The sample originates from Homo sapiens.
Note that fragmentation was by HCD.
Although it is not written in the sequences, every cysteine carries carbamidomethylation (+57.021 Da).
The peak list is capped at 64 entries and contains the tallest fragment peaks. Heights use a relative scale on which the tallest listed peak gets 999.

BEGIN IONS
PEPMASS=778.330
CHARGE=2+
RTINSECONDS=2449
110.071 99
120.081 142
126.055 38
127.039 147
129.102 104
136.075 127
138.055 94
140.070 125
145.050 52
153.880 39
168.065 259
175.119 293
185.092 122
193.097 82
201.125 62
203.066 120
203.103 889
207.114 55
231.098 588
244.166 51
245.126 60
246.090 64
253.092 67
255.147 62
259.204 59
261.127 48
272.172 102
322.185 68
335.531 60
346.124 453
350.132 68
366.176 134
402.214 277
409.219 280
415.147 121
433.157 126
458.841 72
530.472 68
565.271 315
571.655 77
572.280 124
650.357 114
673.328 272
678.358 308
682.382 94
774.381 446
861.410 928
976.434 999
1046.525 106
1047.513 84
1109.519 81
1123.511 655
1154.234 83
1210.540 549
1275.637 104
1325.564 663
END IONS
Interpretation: TEDSFDSTTYSFR
Conf.: high
Close rivals: n/a
Modified residues: none | Elemental formula: C67H94N16O27 | Calculated mass: 1554.6474 Da | Share of listed intensity explained: 68% | From protein: E3 ubiquitin-protein ligase ZNRF4 (ZNRF4, Q8WWF5) | Residues: 358-370 | Measured neutral mass: 1554.645 Da | Residues whose order the peaks leave open: T1-E2
Annotated peaks: {"120.081": "F immonium", "136.075": "Y immonium", "175.119": "y1", "203.066": "internal DS", "203.103": "a2", "231.098": "b2", "322.185": "y2", "346.124": "b3", "350.132": "internal DSF", "409.219": "y3", "415.147": "b4-H2O", "433.157": "b4", "572.280": "y4", "673.328": "y5", "774.381": "y6", "861.410": "y7", "976.434": "y8", "1123.511": "y9", "1210.540": "y10", "1325.564": "y11"}